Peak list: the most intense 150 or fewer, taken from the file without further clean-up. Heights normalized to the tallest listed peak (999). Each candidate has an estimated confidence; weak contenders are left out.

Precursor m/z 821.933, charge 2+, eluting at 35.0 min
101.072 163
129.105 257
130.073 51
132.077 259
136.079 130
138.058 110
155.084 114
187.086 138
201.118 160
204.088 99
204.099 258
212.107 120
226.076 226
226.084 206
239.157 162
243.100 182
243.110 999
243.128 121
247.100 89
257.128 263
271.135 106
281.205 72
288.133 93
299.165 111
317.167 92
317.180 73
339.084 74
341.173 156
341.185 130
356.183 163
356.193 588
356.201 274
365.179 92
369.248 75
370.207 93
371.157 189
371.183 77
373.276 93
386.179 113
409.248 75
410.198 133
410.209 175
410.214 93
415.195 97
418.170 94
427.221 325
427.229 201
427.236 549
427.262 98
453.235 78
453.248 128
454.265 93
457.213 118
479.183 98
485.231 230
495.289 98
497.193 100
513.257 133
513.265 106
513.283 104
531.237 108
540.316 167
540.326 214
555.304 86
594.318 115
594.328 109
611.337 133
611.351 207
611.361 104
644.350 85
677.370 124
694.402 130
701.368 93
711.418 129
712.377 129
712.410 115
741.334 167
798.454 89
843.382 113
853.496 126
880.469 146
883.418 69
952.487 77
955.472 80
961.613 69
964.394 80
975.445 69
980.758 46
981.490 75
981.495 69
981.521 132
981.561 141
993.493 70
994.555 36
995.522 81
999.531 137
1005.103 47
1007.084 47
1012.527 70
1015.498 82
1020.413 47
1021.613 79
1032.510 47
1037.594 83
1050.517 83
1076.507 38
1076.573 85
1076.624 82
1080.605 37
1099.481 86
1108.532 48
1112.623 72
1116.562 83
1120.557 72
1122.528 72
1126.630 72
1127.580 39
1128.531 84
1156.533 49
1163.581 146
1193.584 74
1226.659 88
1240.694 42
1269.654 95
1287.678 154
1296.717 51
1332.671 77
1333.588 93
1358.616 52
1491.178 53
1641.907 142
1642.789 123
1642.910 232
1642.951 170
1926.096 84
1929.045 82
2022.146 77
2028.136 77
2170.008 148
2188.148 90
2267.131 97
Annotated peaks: 101.072 = imm Q; 204.099 = y2; 226.084 = b2-NH3; 243.110 = b2; 257.128 = y3-H2O; 356.193 = b3; 369.248 = internal LALA; 370.207 = internal IQGA; 386.179 = y5-NH3; 410.198 = b4-NH3; 427.229 = b4; 540.316 = b5; 594.328 = b6-NH3; 611.351 = b6; 644.350 = y7; 694.402 = b7-H2O; 712.410 = b7; 880.469 = b8-H2O; 981.521 = b9-H2O; 999.531 = b9; 1015.498 = y10-NH3; 1032.510 = y10; 1112.623 = b10; 1240.694 = b11; 1269.654 = y13-H2O; 1287.678 = y13
ID: NQLALATWTIQGAANA
Confidence: very strong
Other contenders: none
Mods: none
Calculated monoisotopic mass: 1641.8475 Da
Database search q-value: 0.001
Protein: Transferrin receptor protein 1 (TFRC, P02786)
Location: 733-748
Taxon: Homo sapiens
Neutral mass: 1641.851 Da
Order taken from the database: N1-Q2, W8-T9, G12-A14, N15-A16

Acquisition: Taxon: Homo sapiens. Recorded for this sample: run type: fraction series; strain: IHW09072; material: HLA-homozygous B lymphoblastoid cells; medium: RPMI with 15% fetal bovine serum and sodium pyruvate; extract: HLA-DQ-bound peptides (SPVL3 antibody affinity eluate); fraction: RP-HPLC fraction 24. Undigested sample; no protease applied. Which instrument? TripleTOF 5600.